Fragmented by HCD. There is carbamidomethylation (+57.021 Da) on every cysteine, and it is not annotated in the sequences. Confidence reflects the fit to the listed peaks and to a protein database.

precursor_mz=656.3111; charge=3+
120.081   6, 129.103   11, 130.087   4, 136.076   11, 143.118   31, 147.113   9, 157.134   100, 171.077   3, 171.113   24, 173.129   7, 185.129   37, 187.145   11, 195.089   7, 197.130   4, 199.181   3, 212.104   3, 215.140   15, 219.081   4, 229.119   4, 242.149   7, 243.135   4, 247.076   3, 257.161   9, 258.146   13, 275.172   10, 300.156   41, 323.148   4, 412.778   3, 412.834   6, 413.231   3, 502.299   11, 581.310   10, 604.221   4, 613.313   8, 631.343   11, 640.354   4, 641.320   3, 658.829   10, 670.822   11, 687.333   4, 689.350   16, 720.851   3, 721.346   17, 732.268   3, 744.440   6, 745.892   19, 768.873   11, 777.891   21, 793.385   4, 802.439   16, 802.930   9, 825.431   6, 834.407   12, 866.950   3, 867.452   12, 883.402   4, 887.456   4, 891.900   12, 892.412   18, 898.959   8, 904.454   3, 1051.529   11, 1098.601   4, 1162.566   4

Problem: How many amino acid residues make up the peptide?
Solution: Peptide length = 16 residues.

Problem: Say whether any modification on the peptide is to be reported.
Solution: No reportable modification.

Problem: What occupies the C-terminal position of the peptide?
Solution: The residue is lysine (K).

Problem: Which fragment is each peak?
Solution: y1 = 147.113; y2 = 275.172; y4 = 502.299; y5 = 631.343; y7 = 904.454; y8 = 1051.529; y10++ = 658.829; y11++ = 687.333; y12++ = 768.873; y14++ = 891.900; b2 = 185.129; b3 = 300.156; y1-H2O = 129.103; y1-NH3 = 130.087; y2-H2O = 257.161; y2-NH3 = 258.146; y9-NH3 = 1162.566; y14-NH3++ = 883.402; a2 = 157.134; int GH = 195.089; int IE-CO = 215.140; int DM-CO = 219.081; int ID = 229.119; int LQ = 242.149; int IE = 243.135; int DM = 247.076; int GHQ = 323.148; immonium F = 120.081; immonium Y = 136.076

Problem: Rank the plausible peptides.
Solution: AIDMYGHQFCIENLQK, 0.99

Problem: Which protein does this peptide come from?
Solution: Acetyl-CoA carboxylase 1 (ACACA, Q13085), residues 1107 to 1122.

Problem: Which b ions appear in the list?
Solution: b2 and b3.

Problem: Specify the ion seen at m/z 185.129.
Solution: It is b2 at m/z 185.129: the first 2 residues (AI), charge 1+.

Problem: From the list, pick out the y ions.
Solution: y1, y2, y4, y5, y7, y8, y10, y11, y12 and y14.